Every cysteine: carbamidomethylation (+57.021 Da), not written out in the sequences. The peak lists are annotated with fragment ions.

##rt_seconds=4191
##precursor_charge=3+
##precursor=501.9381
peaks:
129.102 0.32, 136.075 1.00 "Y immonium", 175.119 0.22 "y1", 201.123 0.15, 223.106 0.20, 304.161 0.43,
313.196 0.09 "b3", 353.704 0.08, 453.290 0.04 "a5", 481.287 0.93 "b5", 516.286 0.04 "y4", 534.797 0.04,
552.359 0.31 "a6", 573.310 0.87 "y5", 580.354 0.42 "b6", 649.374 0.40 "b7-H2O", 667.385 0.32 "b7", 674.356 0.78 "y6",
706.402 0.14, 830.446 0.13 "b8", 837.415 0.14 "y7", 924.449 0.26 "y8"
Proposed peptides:
1. RGVPAVSYTGNQVR	confident, 99%
Formula: C64H106N22O20
Mass error: -1.9 ppm
Matched intensity: 81%
Cleavages seen: 8 of 13
Protein: Aspartate kinase (PP_4473, Q88EI9)
Location: 88-101
Taxon: Pseudomonas putida

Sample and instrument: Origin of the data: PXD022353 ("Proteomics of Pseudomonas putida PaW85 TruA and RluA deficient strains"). The sample under study is from Pseudomonas putida KT2440. Conditions of this sample: strain: PaW85 (KT2440 isogenic); material: whole cells; genotype: wild type; medium: M9 glucose + casamino acids; time: mid-log phase. The peptides come from proteins digested with trypsin. MS used: LTQ Orbitrap XL.